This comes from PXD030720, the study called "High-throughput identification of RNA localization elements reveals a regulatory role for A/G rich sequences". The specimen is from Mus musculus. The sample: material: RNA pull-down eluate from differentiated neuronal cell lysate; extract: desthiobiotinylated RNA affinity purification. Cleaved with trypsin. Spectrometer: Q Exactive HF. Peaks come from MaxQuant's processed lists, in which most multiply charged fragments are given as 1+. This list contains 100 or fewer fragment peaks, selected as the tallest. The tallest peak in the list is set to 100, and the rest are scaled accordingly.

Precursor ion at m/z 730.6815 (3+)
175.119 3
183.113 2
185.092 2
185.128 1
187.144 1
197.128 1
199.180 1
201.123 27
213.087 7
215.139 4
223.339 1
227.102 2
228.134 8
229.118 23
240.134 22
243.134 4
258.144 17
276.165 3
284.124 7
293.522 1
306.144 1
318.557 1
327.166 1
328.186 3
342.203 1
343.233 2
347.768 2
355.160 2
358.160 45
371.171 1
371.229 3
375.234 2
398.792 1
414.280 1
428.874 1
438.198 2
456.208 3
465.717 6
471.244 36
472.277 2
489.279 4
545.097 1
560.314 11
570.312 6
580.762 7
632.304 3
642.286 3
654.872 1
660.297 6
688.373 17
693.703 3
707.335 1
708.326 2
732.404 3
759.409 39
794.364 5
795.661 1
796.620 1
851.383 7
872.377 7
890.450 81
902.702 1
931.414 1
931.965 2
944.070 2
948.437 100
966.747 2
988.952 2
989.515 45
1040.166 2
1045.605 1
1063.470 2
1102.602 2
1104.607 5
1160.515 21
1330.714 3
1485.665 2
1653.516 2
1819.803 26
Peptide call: GSLIPEGATGFPDPGSTSENTR
Confidence: fairly confident
Molecular formula: C92H144N26O36; Precursor mass error: -0.4 ppm; Bond coverage: 10 of 21; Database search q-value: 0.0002; Precursor neutral mass: 2189.023 Da
Peaks accounted for: 175.119 = y1; 276.165 = y2; 707.335 = y6; 794.364 = y7; 851.383 = y8; 948.437 = y9; 1063.470 = y10; 1160.515 = y11; 580.762 = y11^2; 1819.803 = y18; 258.144 = b3; 371.229 = b4; 931.414 = y9-NH3; 465.717 = y9-H2O^2; 240.134 = b3-H2O; 343.233 = a4; 284.124 = internal PEG; 306.144 = internal TGF; 355.160 = internal PEGA; 456.208 = internal PEGAT